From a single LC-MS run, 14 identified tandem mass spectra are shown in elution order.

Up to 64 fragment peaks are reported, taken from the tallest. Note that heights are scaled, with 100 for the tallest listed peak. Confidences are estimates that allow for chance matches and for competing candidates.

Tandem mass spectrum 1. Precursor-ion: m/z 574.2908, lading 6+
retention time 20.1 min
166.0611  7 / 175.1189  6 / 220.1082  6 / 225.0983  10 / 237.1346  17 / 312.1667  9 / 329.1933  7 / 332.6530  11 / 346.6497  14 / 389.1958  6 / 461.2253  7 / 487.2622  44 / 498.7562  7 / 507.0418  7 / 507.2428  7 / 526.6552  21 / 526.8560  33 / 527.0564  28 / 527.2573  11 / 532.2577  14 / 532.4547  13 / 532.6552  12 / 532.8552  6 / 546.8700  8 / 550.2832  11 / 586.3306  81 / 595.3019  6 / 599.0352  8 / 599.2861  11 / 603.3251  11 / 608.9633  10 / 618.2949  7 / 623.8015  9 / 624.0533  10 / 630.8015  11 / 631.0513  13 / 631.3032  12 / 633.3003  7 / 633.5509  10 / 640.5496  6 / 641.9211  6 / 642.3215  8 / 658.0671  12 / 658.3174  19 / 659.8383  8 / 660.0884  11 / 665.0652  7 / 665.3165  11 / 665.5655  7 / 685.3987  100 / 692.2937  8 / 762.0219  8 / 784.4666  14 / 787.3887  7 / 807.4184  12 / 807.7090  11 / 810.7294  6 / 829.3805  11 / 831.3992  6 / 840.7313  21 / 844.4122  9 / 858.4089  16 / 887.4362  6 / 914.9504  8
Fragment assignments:
ion	m/z
y1	175.1189
HS internal	225.0983
b2	237.1346
y3-NH3	312.1667
y3	329.1933
b6++	346.6497
b4	461.2253
y5	487.2622
b5	532.2577
y6	586.3306
y17+++	603.3251
y7	685.3987
b6	692.2937
y8	784.4666
b22+++	787.3887
b23+++	840.7313
Top hit: VHSHAC[+57.0215]IGGTNVREDARILESGC[+57.0215]HVVVGTPGR (confidence 90%)
Explained intensity: 43% | Observed mass: 3439.701 Da | Stretches of unproven order: V1-H2, S3-H4, I7-D15, A16-G22, G28-T29, P30-G31

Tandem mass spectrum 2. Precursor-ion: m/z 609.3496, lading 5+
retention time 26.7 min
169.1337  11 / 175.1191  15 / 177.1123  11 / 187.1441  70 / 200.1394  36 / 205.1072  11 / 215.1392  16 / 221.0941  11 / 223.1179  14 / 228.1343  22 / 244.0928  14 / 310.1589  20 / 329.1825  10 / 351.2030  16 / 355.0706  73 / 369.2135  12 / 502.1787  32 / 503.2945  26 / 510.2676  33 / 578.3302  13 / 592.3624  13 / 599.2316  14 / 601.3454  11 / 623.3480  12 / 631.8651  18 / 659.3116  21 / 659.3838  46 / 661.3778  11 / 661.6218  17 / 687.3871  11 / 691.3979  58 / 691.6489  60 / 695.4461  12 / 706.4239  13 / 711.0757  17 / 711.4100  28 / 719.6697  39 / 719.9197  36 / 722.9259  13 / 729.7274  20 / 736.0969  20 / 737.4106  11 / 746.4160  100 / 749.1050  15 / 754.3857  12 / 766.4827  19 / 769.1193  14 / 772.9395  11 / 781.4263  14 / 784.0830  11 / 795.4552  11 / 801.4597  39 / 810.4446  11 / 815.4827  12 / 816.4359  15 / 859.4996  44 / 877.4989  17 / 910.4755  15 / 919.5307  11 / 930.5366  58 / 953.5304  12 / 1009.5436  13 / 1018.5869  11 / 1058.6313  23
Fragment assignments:
ion	m/z
y1	175.1191
TIN internal	329.1825
y4	503.2945
b5-H2O	510.2676
b6-H2O	623.3480
y6	659.3838
y21+++	711.0757
y21+++ 13C	711.4100
y14++	722.9259
y7	746.4160
b8-H2O	781.4263
b24+++	795.4552
y24+++	801.4597
y16++	815.4827
y8	859.4996
y18++	919.5307
y9	930.5366
y10	1058.6313
Top hit: QATINIGTIGHVAHGKSTVVKAISGVQTVR (confidence 90%)
Explained intensity: 35% | Observed mass: 3041.712 Da | Stretches of unproven order: Q1-I6, G7-I9, G10-V12, A13-H14, G15-K16, S17-V20, G25-V26, Q27-V29

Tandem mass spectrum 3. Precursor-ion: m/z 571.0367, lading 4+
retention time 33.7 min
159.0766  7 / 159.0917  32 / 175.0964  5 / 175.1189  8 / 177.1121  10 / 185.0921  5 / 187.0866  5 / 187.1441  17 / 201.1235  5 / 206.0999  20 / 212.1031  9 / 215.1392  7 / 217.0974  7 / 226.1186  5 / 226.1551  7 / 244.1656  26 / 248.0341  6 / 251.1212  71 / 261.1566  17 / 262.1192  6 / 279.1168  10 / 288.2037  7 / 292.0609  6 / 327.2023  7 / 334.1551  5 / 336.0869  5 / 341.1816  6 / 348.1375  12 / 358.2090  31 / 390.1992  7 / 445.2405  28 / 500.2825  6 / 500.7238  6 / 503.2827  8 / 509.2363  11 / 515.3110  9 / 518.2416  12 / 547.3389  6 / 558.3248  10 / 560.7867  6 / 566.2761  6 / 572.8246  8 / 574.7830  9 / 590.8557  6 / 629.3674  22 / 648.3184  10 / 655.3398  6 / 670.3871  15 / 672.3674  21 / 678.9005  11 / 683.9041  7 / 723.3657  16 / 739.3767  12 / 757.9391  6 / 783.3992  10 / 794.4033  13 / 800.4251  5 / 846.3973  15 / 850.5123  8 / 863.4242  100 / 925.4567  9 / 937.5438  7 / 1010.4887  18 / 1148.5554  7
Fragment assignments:
ion	m/z
immonium W	159.0917
y2	261.1566
b2	262.1192
y3-NH3	341.1816
y3	358.2090
y4	445.2405
b10-H2O++	509.2363
b10++	518.2416
y5	558.3248
b11-NH3++	566.2761
b11++	574.7830
b12++	648.3184
y6-NH3	655.3398
y6	672.3674
y7-NH3	783.3992
y7	800.4251
b11	1148.5554
Top hit: FNGGGHINHTIFWQNLSPNK (confidence 99%)
Explained intensity: 28% | Observed mass: 2280.118 Da | Stretches of unproven order: F1-N2, G3-T10, N19-K20

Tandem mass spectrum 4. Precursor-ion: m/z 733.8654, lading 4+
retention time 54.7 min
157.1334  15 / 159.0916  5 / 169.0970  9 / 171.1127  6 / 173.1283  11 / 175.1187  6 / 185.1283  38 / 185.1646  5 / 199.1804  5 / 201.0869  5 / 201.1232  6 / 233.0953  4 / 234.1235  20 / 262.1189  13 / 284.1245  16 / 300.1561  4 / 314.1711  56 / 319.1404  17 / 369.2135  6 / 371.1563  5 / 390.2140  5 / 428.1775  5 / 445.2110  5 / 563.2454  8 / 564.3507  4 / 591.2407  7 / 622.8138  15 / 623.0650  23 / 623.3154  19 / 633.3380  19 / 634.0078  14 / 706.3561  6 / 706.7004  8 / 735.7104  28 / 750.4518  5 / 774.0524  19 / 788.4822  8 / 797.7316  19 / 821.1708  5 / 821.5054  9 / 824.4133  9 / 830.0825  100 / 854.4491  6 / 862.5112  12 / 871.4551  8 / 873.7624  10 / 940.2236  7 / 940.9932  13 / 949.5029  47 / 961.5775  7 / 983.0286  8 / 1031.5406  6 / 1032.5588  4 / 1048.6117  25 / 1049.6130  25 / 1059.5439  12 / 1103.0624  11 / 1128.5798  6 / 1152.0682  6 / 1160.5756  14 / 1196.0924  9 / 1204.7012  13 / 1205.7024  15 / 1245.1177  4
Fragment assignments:
ion	m/z
a2	157.1334
PA internal	169.0970
LG internal	171.1127
y1	175.1187
b2	185.1283
AE internal	201.0869
PAD internal	284.1245
y7+++	300.1561
b3	314.1711
PADS internal	371.1563
PADSG internal	428.1775
b4	445.2110
PADSGY internal	591.2407
y17+++	633.3380
y19+++	706.7004
y20+++	735.7104
y21+++	774.0524
y22+++	797.7316
y23+++	830.0825
y24+++	873.7624
y17-NH3++	940.9932
y17++	949.5029
y19++	1059.5439
y20++	1103.0624
y21-NH3++	1152.0682
y21++	1160.5756
y22++	1196.0924
Top hit: LAEMPADSGYPAYLGARLASFYERAGR (confidence 90%)
Explained intensity: 57% | Observed mass: 2931.432 Da | Stretches of unproven order: L1-A2, G9-Y10, P11-S20, F21-G26

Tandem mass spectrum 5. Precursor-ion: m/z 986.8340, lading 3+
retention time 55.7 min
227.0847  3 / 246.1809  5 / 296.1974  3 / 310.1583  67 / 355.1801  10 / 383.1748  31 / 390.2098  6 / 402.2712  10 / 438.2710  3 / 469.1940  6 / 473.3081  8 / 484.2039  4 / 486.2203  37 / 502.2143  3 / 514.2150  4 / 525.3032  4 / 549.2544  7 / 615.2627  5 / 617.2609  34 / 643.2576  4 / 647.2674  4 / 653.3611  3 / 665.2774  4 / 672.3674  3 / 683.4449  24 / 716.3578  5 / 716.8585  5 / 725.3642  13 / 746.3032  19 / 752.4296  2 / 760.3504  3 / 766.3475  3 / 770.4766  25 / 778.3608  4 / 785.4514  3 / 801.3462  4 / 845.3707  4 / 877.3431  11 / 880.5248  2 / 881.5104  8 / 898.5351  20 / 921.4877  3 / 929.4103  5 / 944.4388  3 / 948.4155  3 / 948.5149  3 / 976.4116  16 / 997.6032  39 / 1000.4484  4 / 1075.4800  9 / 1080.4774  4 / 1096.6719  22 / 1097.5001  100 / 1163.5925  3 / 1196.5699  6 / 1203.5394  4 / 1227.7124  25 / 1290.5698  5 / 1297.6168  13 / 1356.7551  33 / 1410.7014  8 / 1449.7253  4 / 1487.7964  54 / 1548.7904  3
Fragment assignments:
ion	m/z
y3	390.2098
b5-H2O	484.2039
b5	502.2143
y9++	549.2544
b6-H2O	647.2674
b6	665.2774
b14-H2O++	716.3578
b14-H2O++ 13C	716.8585
b14++	725.3642
b7-H2O	760.3504
y6	766.3475
b7	778.3608
y7	929.4103
y8	1000.4484
y9-NH3	1080.4774
y9	1097.5001
b11	1163.5925
y10	1196.5699
y11	1297.6168
y12	1410.7014
b14	1449.7253
b15	1548.7904
Top hit: ETAEAYLGKTVTNAVITVPAYFNDSQR (confidence 99%)
Explained intensity: 26% | Observed mass: 2957.480 Da | Stretches of unproven order: E1-A5, G8-V11, T12-A14, F22-D24, S25-R27

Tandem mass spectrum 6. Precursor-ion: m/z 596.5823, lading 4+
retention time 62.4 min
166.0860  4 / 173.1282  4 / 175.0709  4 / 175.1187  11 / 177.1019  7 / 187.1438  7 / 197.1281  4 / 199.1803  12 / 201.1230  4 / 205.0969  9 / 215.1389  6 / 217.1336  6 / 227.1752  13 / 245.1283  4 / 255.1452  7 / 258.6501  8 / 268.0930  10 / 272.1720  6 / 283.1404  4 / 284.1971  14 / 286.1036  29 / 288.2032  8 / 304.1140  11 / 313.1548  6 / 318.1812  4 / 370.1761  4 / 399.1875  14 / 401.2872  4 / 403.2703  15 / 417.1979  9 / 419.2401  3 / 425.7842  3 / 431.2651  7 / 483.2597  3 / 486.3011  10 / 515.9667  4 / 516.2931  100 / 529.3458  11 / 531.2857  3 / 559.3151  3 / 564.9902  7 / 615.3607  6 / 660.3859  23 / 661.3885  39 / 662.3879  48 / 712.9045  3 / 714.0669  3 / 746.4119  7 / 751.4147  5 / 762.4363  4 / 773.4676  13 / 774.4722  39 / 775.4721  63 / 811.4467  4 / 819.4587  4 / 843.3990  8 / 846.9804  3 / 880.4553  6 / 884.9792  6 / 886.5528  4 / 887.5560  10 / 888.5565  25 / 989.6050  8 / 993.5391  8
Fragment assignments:
ion	m/z
y1	175.1187
a2	217.1336
b2	245.1283
y2-NH3	255.1452
y4++	258.6501
y2	272.1720
PGQ internal	283.1404
LAV internal	284.1971
y3	419.2401
y4	516.2931
y5	615.3607
b13++	712.9045
b14++	762.4363
b15++	819.4587
b8	843.3990
b16++	884.9792
Top hit: FPGQLNADLRKLAVNMVPFPR (confidence 99%)
Explained intensity: 26% | Observed mass: 2382.300 Da | Stretches of unproven order: F1-P2, G3-D8, L9-A13

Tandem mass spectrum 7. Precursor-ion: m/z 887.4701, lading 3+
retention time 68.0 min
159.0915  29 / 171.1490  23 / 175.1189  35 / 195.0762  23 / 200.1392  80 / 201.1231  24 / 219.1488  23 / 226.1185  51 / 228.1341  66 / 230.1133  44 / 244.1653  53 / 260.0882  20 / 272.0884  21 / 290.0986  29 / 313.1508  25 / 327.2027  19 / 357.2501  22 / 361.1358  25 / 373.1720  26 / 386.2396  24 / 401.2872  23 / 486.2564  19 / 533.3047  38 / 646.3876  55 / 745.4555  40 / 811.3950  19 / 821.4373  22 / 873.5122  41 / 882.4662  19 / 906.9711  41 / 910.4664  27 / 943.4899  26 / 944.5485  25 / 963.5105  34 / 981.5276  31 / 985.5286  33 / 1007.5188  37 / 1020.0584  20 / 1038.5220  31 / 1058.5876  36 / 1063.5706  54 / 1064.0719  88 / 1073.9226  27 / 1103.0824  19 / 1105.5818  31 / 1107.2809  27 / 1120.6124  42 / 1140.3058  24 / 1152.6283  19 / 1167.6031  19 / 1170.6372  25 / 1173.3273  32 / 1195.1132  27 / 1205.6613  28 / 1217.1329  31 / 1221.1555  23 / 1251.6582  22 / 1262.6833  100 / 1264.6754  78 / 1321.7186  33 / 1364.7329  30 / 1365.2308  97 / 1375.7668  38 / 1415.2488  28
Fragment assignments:
ion	m/z
immonium W	159.0915
a2	200.1392
b2	228.1341
y2	244.1653
b3	327.2027
y3	357.2501
y7	821.4373
y8	1007.5188
y20++	1103.0824
y9	1120.6124
b11	1152.6283
y21++	1167.6031
y22++	1217.1329
y23-H2O++	1264.6754
Top hit: NIVEAAAVRDITEASIWDSYVLPK (confidence 90%)
Explained intensity: 24% | Observed mass: 2659.388 Da | Stretches of unproven order: N1-I2, A5-I11, T12-S15, D18-V21, P23-K24
Probably co-isolated: FVPSVDINANVQIGFNAQVLSTGLR [z=3] - y1 175.1189, y5 533.3047, y6 646.3876, y7 745.4555, y8 873.5122, b9 943.4899, y9 944.5485, y10 1058.5876, y11 1205.6613, y12 1262.6833, y13 1375.7668

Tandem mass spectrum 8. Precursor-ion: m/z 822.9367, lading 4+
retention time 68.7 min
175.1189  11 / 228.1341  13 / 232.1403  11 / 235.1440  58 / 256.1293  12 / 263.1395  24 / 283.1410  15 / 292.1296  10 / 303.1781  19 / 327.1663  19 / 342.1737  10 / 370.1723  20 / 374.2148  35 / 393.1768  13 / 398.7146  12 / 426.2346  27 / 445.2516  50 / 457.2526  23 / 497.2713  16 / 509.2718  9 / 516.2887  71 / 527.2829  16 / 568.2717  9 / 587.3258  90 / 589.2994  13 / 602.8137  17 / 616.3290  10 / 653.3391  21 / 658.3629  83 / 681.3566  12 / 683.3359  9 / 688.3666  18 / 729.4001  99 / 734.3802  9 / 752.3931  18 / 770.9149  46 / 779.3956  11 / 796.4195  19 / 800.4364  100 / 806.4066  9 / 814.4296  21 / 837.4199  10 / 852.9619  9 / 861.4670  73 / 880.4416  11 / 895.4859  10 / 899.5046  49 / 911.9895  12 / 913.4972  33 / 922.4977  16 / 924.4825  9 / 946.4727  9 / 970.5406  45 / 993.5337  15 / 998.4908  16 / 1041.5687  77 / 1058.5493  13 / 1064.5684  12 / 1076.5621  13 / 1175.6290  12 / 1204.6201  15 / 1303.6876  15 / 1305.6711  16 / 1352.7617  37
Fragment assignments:
ion	m/z
y1	175.1189
VQ internal	228.1341
y2	232.1403
a2	235.1440
PSA internal	256.1293
b2	263.1395
PAN internal	283.1410
QY internal	292.1296
y3	303.1781
PSAA internal	327.1663
PANS internal	370.1723
y4	374.2148
QYT internal	393.1768
PSAAV internal	426.2346
y5	445.2516
y6	516.2887
PSAAVT internal	527.2829
PANSPT internal	568.2717
y7	587.3258
b6	589.2994
y8	658.3629
b7	688.3666
y9	729.4001
y10	800.4364
y20-NH3++	852.9619
y20++	861.4670
y11	899.5046
y21++	911.9895
y12	970.5406
b11-H2O	1058.5493
b11	1076.5621
b12	1175.6290
b13	1303.6876
y16	1352.7617
Top hit: YVPSAAVTSSLVQYTPANSPTIAAVAAAAAAAAGR (confidence 99%)
Explained intensity: 68% | Observed mass: 3287.718 Da | Stretches of unproven order: Y1-V2, P3-A6, T8-L11, P16-S19, P20-A23

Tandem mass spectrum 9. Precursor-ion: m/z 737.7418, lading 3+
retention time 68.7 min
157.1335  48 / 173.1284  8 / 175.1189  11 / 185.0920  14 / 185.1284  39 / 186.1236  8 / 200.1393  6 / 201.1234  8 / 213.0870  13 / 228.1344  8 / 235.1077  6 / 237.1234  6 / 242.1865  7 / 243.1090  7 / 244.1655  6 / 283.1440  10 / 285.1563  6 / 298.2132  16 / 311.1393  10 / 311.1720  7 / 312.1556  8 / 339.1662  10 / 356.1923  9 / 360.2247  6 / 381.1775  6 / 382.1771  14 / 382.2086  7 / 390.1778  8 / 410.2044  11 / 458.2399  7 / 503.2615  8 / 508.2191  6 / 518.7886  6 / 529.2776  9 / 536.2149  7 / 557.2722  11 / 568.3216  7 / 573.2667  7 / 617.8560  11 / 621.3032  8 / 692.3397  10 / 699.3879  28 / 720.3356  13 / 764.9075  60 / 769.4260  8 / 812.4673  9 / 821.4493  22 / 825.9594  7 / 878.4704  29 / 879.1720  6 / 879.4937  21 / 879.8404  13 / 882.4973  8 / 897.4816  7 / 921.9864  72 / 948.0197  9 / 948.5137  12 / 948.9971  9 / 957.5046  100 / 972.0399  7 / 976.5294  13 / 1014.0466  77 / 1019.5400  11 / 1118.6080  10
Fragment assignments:
ion	m/z
a2	157.1335
y1	175.1189
b2	185.1284
NI-CO internal	200.1393
NI internal	228.1344
VGQ internal	285.1563
b3	298.2132
y8++	518.7886
y9++	568.3216
y10++	617.8560
y11++	699.3879
y12++	764.9075
y13++	821.4493
y14++	878.4704
y15++	921.9864
y16-NH3++	948.9971
y16++	957.5046
y17++	1014.0466
y8-NH3	1019.5400
y9-NH3	1118.6080
Top hit: AIIASNIMYVVGQYPRFLR (confidence 99%)
Explained intensity: 59% | Observed mass: 2210.204 Da | Stretches of unproven order: A1-I2, G12-L18

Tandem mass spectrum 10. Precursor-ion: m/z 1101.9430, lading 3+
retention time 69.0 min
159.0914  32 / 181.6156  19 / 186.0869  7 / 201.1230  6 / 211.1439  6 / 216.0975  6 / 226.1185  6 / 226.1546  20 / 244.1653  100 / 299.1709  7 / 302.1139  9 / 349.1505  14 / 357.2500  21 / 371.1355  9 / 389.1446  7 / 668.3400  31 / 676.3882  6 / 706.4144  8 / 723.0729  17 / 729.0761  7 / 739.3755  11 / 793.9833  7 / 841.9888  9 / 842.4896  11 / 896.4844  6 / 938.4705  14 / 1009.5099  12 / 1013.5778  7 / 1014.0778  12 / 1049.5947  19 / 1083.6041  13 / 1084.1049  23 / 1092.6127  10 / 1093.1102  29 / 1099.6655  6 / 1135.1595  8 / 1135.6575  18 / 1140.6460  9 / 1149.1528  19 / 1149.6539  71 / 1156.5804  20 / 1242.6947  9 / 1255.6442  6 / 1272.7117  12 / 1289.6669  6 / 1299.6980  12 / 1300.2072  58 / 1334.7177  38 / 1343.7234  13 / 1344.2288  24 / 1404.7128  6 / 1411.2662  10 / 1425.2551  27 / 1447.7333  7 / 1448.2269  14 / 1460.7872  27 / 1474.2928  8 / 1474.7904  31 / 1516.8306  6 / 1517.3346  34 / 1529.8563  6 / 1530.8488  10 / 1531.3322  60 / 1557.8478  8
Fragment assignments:
ion	m/z
immonium W	159.0914
y2-H2O	226.1546
y2	244.1653
y3	357.2500
WDS-H2O internal	371.1355
WDS internal	389.1446
y6	706.4144
b15++	841.9888
b15++ 13C	842.4896
y16-NH3++	938.4705
b18++	1013.5778
b18++ 13C	1014.0778
b20-H2O++	1083.6041
b20-NH3++	1084.1049
b20++	1092.6127
b9	1099.6655
b21-NH3++	1140.6460
b21++	1149.1528
b23++	1299.6980
b24-NH3++	1334.7177
b26++	1474.2928
Top hit: KFVIRNIVEAAAVRDITEASIWDSYVLPK (confidence 90%)
Explained intensity: 35% | Observed mass: 3302.807 Da | Stretches of unproven order: K1-E9, A10-D15, I16-E18, A19-S20, W22-D23, S24-V26, P28-K29
Probably co-isolated: ANYIVGGLRAGTVWVNTYNVFAAQAPFGGYK [z=3] - b2 186.0869, b3 349.1505, y6 668.3400, y7 739.3755, y10 1009.5099, y11 1156.5804, y12 1255.6442, b13 1272.7117, b15 1557.8478

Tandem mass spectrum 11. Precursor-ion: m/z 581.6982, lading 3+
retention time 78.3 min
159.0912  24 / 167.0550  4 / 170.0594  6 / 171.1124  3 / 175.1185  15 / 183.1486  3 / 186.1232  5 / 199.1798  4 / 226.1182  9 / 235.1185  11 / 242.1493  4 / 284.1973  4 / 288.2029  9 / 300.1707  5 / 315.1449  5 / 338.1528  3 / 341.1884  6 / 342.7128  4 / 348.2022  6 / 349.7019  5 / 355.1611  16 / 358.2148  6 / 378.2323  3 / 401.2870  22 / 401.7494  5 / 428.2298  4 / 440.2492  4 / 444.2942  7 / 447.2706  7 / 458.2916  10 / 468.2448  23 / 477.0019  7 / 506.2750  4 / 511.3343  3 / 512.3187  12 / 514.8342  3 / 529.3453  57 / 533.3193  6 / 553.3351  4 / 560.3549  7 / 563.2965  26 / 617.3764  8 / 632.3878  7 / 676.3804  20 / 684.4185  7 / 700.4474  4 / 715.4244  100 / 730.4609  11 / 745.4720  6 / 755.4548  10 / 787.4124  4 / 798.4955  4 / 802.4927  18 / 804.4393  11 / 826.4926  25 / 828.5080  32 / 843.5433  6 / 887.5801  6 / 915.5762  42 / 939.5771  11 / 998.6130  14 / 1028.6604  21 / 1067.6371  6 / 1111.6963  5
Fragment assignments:
ion	m/z
immonium W	159.0912
LG internal	171.1124
y1	175.1185
b2	186.1232
PH internal	235.1185
QI internal	242.1493
LGL internal	284.1973
y2	288.2029
LW internal	300.1707
WQ internal	315.1449
PHL internal	348.2022
y5-NH3++	349.7019
y5++	358.2148
y3	401.2870
b8++	401.7494
LWQ internal	428.2298
PHLV internal	447.2706
b9++	458.2916
y4-H2O	511.3343
y4-NH3	512.3187
b10++	514.8342
y4	529.3453
b5	533.3193
PHLVL internal	560.3549
PHLVLG internal	617.3764
b6	632.3878
y5	715.4244
b7	745.4720
b8	802.4927
y6	828.5080
a9	887.5801
b9	915.5762
y8	998.6130
b10	1028.6604
y9	1111.6963
Top hit: GKPHLVLGLLWQIIR (confidence 99%)
Explained intensity: 66% | Observed mass: 1742.073 Da | Stretches of unproven order: G1-K2, P3-L5
Probably co-isolated: RPFVIAAALQLGMSLR [z=3] - y4 506.2750, y5 563.2965, y6 676.3804, b6 684.4185, b7 755.4548, y7 804.4393, b8 826.4926, b9 939.5771, b10 1067.6371

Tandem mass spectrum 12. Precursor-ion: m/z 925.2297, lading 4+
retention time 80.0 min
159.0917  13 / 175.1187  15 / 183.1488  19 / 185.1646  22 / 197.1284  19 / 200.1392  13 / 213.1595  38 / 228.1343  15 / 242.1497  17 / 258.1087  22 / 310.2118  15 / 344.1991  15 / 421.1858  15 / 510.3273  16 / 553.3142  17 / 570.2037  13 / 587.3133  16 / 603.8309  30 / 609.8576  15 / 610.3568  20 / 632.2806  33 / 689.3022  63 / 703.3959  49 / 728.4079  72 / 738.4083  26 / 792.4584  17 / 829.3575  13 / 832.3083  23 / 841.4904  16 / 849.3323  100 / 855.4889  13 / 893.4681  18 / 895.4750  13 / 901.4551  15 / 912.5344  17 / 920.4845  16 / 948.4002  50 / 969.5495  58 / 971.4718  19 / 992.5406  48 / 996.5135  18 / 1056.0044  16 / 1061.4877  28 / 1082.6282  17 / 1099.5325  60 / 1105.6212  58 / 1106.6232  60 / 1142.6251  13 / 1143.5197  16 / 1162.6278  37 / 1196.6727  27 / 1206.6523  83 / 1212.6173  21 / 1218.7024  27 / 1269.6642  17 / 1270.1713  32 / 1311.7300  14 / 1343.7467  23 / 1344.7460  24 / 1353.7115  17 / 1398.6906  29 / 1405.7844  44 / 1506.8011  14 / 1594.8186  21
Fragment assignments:
ion	m/z
b2	197.1284
b3	310.2118
y4	421.1858
b5	510.3273
y6	632.2806
y7	689.3022
y8-NH3	832.3083
y8	849.3323
b9	893.4681
y9	948.4002
b10	992.5406
y10	1061.4877
b11	1105.6212
b11 13C	1106.6232
y11-NH3	1143.5197
b12	1218.7024
b24++	1269.6642
b24++ 13C	1270.1713
Top hit: VPLVTPNGDVLLQELSFEVKSGTNVLVC[+57.0215]GPNGC[+57.0215]GK (confidence 90%)
Explained intensity: 36% | Observed mass: 3696.890 Da | Stretches of unproven order: V1-P2, V4-T5, P6-D9, Q13-N24, P30-N31, G32-K35

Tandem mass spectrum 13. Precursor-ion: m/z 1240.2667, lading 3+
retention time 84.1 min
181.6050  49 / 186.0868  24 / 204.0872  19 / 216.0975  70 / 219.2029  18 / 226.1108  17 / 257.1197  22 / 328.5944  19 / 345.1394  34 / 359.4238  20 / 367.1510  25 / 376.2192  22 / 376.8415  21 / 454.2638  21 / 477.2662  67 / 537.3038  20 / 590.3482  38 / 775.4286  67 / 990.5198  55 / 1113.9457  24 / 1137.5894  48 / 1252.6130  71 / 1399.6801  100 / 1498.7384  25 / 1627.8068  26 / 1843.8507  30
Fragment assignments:
ion	m/z
QG internal	186.0868
b2	216.0975
b3	345.1394
y3	376.2192
y4	477.2662
y5	590.3482
y7	775.4286
y9	990.5198
y10	1137.5894
y11	1252.6130
y12	1399.6801
y13	1498.7384
y14	1627.8068
y16	1843.8507
Top hit: TNESLC[+57.0215]MNNMVILKNLSEEVFDFSQGQITQTK (confidence 90%)
Explained intensity: 71% | Observed mass: 3717.778 Da | Stretches of unproven order: T1-N2, S4-L16, S17-E18, S24-Q25, G26-Q27, Q30-K32

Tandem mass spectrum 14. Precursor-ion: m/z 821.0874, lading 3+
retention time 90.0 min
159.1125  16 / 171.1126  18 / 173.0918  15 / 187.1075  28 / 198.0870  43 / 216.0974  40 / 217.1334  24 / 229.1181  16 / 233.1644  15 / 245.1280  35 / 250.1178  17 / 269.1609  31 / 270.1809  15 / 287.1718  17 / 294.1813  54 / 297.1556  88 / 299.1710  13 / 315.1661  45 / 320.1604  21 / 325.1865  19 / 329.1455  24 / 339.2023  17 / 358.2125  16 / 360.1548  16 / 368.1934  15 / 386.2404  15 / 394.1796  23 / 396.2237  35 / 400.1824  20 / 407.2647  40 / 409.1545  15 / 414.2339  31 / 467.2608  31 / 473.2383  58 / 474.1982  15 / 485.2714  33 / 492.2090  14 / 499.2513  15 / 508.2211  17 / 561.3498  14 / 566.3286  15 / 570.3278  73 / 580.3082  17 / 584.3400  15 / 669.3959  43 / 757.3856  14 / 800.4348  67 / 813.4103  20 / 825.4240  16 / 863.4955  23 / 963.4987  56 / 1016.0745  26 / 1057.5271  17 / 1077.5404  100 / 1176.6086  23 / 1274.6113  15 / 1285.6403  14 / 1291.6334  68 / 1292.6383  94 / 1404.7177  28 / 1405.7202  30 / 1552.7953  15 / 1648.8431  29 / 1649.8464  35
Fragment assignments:
ion	m/z
SV-CO internal	159.1125
VA internal	171.1126
SV internal	187.1075
b3-H2O	198.0870
b3	216.0974
PF-CO internal	217.1334
ID internal	229.1181
PF internal	245.1280
VVA internal	270.1809
a4	287.1718
y2	294.1813
b4-H2O	297.1556
b4	315.1661
VND internal	329.1455
PFI internal	358.2125
DPF internal	360.1548
a5	386.2404
YMV internal	394.1796
b5-H2O	396.2237
AVND internal	400.1824
y3	407.2647
NYM internal	409.1545
b5	414.2339
b6-H2O	467.2608
DPFI internal	473.2383
NDPF internal	474.1982
b6	485.2714
DVNY internal	492.2090
VNYM internal	508.2211
b7-H2O	566.3286
y4	570.3278
b7	584.3400
y5	669.3959
y6	800.4348
b9	813.4103
y7	963.4987
b11	1057.5271
y8	1077.5404
y9	1176.6086
y10-NH3	1274.6113
b13	1285.6403
y10	1291.6334
y10 13C	1292.6383
y11	1404.7177
y11 13C	1405.7202
y13	1648.8431
y13 13C	1649.8464
Top hit: GASVVAVNDPFIDVNYMVYLFK (confidence 99%)
Explained intensity: 84% | Observed mass: 2460.240 Da | Stretches of unproven order: G1-S3, N8-D9, P10-F11, F21-K22

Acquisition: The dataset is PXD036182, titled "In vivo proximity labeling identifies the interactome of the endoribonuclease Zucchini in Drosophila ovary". Organism of origin: Drosophila melanogaster. TurboID proximity labeling in Drosophila ovaries was used to map the proximal proteome of the piRNA biogenesis endoribonuclease Zucchini (Zuc). Biotinylated peptides from ovaries expressing Zuc-TurboID were compared with a control TurboID construct, here a nuclear export signal (NES) TurboID. Ovaries lysed in SDS, acetone precipitated, urea denatured, reduced, alkylated, trypsin digested; biotinylated peptides enriched on streptavidin beads and eluted with acetonitrile/TFA; label-free LC-MS/MS on Orbitrap Eclipse. Sample details: material: ovary; genotype: transgenic Zucchini-TurboID; treatment: bait: Zucchini-TurboID; extract: streptavidin-enriched biotinylated peptides. Digestion of the proteins employed trypsin. Acquired on Orbitrap Eclipse with HCD.